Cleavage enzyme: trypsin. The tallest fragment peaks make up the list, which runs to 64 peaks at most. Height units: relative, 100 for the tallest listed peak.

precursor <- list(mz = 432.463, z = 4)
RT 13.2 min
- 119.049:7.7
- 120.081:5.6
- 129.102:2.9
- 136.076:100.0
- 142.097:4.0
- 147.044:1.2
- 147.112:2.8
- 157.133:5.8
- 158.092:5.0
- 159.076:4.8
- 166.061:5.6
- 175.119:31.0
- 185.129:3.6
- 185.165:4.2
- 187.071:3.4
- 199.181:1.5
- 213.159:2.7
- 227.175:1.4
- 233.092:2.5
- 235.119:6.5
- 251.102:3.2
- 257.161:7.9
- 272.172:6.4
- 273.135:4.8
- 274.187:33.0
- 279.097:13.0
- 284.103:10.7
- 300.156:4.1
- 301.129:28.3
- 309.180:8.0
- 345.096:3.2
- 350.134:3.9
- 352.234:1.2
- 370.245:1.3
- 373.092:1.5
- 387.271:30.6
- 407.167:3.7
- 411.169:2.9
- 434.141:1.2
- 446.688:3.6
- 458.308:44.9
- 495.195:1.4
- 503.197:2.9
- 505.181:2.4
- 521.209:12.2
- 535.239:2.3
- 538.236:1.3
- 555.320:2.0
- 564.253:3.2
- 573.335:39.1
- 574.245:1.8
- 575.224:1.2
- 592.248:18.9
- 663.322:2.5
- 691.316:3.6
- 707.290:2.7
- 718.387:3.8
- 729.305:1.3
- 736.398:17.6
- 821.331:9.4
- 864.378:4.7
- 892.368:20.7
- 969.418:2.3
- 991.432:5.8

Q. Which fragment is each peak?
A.
* 136.076 = immonium Y
* 157.133 = int(AL-CO)
* 158.092 = y1-NH3+
* 159.076 = int(DA-CO)
* 175.119 = y1+
* 185.129 = int(AL)
* 185.165 = int(LV-CO)
* 187.071 = int(DA)
* 213.159 = int(LV)
* 235.119 = int(HP)
* 251.102 = int(YD-CO)
* 257.161 = y2-NH3+
* 273.135 = a2+
* 274.187 = y2+
* 279.097 = int(YD)
* 300.156 = int(DAL)
* 301.129 = b2+
* 350.134 = int(YDA)
* 370.245 = y3-NH3+
* 387.271 = y3+
* 407.167 = int(PHGD)
* 411.169 = b7++
* 446.688 = b8++
* 458.308 = y4+
* 521.209 = int(PHGDN)
* 535.239 = b4+
* 555.320 = y5-H2O+
* 573.335 = y5+
* 592.248 = int(PHGDNA)
* 707.290 = b6+
* 718.387 = y6-H2O+
* 736.398 = y6+
* 821.331 = b7+
* 864.378 = a8+
* 892.368 = b8+
* 991.432 = b9+

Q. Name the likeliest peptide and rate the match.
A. YHPHGDNAVYDALVR
Conf.: 99%
Also possible: none found

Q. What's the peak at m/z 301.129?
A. The signal at m/z 301.129 corresponds to b2+, namely the first 2 residues (YH), charge 1+.

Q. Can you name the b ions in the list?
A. b2, b4, b6, b7, b8 and b9.